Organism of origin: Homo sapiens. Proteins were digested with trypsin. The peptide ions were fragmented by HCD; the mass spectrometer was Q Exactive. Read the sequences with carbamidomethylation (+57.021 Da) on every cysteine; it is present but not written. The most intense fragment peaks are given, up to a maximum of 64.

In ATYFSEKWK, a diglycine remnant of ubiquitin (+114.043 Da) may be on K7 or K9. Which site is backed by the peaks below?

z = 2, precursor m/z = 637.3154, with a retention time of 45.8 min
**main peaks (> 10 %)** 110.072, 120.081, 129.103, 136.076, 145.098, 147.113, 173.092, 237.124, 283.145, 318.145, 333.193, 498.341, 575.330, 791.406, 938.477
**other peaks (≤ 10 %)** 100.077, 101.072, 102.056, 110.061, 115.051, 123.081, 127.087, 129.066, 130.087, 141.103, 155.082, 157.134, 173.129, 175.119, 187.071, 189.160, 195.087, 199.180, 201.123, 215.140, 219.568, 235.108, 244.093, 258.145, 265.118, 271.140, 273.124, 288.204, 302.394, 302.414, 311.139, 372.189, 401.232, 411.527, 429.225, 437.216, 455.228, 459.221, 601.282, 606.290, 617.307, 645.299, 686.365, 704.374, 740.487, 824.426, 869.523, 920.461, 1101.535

Assigned site K7: ATYFSEK[GG]WK. The ions y1 at 147.113 and y2 at 333.193 fit K7 and not K9.

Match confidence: secure
Explained peaks:
136.076  Y immonium
791.406  y5
938.477  y6
120.081  F immonium
318.145  b3-H2O
283.145  internal-YF-CO
145.098  a2
129.103  y1-H2O
575.330  y3
147.113  y1
173.092  b2
237.124  internal-TY-CO
333.193  y2
459.221  internal-SEK[GG]
130.087  y1-NH3
1101.535  y7
704.374  y4
102.056  E immonium
311.139  internal-YF
155.082  b2-H2O
429.225  internal-K[GG]W
606.290  internal-FSEK[GG]
265.118  internal-TY
645.299  internal-SEK[GG]W
372.189  internal-EK[GG]
235.108  internal-FS
686.365  y4-H2O
920.461  y6-H2O
401.232  internal-K[GG]W-CO